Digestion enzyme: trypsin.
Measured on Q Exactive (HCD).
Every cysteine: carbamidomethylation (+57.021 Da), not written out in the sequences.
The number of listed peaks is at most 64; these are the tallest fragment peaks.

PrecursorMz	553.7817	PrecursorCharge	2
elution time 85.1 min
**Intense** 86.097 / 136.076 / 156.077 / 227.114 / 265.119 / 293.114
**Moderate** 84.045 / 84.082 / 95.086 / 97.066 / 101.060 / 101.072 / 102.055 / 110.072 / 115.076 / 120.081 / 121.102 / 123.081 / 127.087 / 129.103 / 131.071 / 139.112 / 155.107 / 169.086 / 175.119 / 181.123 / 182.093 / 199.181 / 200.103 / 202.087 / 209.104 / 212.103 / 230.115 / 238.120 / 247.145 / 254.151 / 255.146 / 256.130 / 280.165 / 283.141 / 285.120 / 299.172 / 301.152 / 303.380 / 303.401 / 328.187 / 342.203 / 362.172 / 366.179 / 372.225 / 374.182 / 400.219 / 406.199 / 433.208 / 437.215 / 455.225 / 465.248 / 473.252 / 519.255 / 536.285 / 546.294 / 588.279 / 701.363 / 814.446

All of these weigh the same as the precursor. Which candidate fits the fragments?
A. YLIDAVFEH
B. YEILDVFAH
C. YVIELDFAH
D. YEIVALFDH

Pick B, YEILDVFAH. The number of matched b and y ions is 2 for A, 9 for B, 4 for C and 5 for D.

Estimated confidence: 99%
Fragment assignments: 136.076 Imm-Y | 265.119 a2 | 293.114 b2 | 156.077 y1 | 86.097 Imm-L/I | 227.114 y2 | 588.279 y5 | 110.072 Imm-H | 701.363 y6 | 374.182 y3 | 473.252 y4 | 814.446 y7 | 120.081 Imm-F | 406.199 b3 | 102.055 Imm-E | 433.208 int. DVFA | 209.104 y2-18 | 84.045 Imm-E-18 | 362.172 int. DVF | 342.203 int. ILD | 328.187 int. LDV | 247.145 int. VF